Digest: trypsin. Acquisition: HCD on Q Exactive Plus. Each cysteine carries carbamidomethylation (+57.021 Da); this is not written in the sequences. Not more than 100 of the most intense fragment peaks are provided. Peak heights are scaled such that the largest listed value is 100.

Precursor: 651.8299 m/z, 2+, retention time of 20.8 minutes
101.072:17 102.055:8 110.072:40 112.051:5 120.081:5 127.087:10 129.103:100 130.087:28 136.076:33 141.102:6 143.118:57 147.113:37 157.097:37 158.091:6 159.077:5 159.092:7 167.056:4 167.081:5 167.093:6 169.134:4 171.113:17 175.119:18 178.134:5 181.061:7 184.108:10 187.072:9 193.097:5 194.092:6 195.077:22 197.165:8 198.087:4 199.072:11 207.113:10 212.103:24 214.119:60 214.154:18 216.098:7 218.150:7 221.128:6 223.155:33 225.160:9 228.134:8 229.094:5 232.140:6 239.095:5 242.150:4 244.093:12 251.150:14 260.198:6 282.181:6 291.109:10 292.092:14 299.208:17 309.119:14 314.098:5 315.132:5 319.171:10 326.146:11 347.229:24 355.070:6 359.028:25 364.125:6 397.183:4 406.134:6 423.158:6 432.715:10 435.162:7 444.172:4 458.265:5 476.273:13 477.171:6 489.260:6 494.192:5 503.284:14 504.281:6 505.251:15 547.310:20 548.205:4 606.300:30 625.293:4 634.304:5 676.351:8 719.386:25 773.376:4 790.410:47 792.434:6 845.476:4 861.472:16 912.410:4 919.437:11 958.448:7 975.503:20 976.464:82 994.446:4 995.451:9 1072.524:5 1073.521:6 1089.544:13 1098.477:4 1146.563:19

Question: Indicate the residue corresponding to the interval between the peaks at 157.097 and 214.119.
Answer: The match is glycine (G): gap 57.022, residue mass 57.021.

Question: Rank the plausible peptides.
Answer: GVGLGENEAESLK
Match confidence: high, 99%

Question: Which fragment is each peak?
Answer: 147.113 -> y1; 260.198 -> y2; 347.229 -> y3; 476.273 -> y4; 547.310 -> y5; 676.351 -> y6; 919.437 -> y8; 976.464 -> y9; 1089.544 -> y10; 1146.563 -> y11; 157.097 -> b2; 214.119 -> b3; 130.087 -> y1-17; 458.265 -> y4-18; 773.376 -> y7-17; 958.448 -> y9-18; 1072.524 -> y10-17; 129.103 -> a2; 228.134 -> internal GLG; 315.132 -> internal NEA; 444.172 -> internal ENEA; 102.055 -> imm E; 1073.521 -> y10-17+i